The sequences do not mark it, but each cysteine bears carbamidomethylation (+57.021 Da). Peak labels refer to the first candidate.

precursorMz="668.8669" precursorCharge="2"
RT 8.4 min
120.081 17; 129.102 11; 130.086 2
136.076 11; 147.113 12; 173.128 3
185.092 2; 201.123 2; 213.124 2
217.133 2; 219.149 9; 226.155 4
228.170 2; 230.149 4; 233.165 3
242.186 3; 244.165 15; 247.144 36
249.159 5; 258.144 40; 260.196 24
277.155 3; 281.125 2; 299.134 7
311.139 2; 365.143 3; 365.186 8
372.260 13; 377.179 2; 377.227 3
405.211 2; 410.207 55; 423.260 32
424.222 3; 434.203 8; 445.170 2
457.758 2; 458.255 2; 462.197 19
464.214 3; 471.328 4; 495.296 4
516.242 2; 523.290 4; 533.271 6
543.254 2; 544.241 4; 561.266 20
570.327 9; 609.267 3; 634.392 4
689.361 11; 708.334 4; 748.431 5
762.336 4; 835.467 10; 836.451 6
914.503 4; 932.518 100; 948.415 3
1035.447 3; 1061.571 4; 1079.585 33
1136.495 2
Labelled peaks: y1 +K (147.11) | y2 +P (244.17) | y3 +K (372.26) | y4 +V (471.33) | y5 +Y (634.39) | y6 +N (748.43) | y7 +S (835.47) | y8 +P (932.52) | y9 +F (1079.59) | b3 +SGI (258.14) | b4 +F (405.21) | y1-H2O (129.10) | y1-NH3 (130.09) | y2-H2O (226.16) | y8-H2O (914.50) | y8-H2O^2+ (457.76) | y8-NH3^2+ (458.26) | y9-H2O (1061.57) | a3 (230.15) | int(PS) (185.09) | int(VK) (228.17) | int(PSN-H2O) (281.13) | int(PSN) (299.13) | int(SNY) (365.14) | int(NYV) (377.18) | int(PSNY) (462.20) | int(SNYV) (464.21) | int(PSNYV) (561.27) | int(PSNYVK) (689.36) | imm F (120.08) | imm Y (136.08)
Candidates, best first:
1) SGIFPSNYVKPK, probability 0.99
PTMs: none | Chemical formula: C63H97N15O17 | Calculated monoisotopic mass: 1335.7187 Da | Error: +0.4 ppm | Share of listed intensity explained: 59% | Bonds covered: 9 of 11 | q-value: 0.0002 | Stretches of unproven order: S1-I3

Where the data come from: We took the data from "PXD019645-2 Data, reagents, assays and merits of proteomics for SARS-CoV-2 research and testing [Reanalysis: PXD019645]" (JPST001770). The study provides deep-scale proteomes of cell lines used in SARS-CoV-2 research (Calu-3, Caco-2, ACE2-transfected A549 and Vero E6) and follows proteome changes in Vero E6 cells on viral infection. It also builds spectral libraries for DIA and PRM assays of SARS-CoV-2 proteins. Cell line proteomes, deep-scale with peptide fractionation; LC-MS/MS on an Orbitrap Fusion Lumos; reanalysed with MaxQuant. The proteins had been digested by trypsin. Acquired on Orbitrap Fusion Lumos.